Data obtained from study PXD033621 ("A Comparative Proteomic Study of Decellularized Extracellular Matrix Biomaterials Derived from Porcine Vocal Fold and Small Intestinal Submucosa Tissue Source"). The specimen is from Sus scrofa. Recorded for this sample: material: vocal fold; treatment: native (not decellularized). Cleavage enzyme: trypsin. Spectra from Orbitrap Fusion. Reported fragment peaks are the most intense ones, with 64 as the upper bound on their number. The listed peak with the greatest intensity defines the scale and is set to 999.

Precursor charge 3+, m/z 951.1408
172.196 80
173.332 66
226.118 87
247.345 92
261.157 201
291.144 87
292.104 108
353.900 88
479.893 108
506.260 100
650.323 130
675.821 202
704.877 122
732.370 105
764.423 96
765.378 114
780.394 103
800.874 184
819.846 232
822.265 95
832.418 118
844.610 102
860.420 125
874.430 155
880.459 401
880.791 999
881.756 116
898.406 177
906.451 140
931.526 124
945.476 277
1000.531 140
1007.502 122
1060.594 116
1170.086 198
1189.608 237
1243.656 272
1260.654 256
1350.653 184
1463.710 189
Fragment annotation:
mz,ion
261.157,y2 +NK
931.526,y8
1189.608,y10 +EE
1260.654,y11 +A
1170.086,y20++
650.323,b6
906.451,b8 +QQ
1007.502,b9 +T
1350.653,b12 +LDD
675.821,b12++
1463.710,b13 +L
732.370,b13++
945.476,p-NH3+++
Best hit: ALQEAHQQTLDDLQAEEDKVNTLNK (0.90)
Monoisotopic mass: 2850.3995 Da
Precursor mass error: +0.4 ppm
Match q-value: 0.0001